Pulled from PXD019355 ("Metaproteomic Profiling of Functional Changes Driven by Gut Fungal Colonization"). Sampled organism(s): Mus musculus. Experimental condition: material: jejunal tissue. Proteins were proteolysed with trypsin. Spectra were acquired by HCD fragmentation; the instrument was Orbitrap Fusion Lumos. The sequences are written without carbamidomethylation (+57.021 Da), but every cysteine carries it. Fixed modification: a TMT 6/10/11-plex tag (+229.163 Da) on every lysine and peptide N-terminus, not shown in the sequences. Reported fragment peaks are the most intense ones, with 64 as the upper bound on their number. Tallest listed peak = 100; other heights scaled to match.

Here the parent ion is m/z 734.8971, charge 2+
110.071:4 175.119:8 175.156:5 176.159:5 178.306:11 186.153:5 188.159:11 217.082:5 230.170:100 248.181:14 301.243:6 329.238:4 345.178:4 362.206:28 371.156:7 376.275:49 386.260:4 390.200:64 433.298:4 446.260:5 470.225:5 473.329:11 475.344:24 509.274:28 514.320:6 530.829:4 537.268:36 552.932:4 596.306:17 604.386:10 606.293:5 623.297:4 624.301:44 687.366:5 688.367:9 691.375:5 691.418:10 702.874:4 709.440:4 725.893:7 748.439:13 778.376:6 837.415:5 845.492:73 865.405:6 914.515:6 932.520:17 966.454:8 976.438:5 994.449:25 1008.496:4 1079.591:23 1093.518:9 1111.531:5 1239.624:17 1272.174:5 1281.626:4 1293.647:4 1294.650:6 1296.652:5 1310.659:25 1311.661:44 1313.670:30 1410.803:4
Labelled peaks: 376.28 is y1 +K | 475.34 is y2 +V | 604.39 is y3 +E | 691.42 is y4 +S | 748.44 is y5 +G | 845.49 is y6 +P | 932.52 is y7 +S | 1079.59 is y8 +F | 390.20 is b1 +C | 537.27 is b2 +F | 624.30 is b3 +S | 778.38 is b5 +PG | 865.41 is b6 +S | 994.45 is b7 +E | 1093.52 is b8 +V | 914.52 is y7-H2O | 606.29 is b3-H2O | 976.44 is b7-H2O | 362.21 is a1 | 509.27 is a2 | 596.31 is a3 | 837.42 is a6 | 966.45 is a7 | 725.89 is precursor-H2O++ | 217.08 is internal-SE | 371.16 is internal-PGSE | 470.23 is internal-PGSEV | 230.17 is whole tag
Putative IDs:
1. CFSPGSEVK (firm)
Theoretical neutral mass: 1467.7797 Da; Precursor mass error: -0.1 ppm; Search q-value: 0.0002; Protein: Galectin-2 (Lgals2, Q9CQW5); Stretches of unproven order: none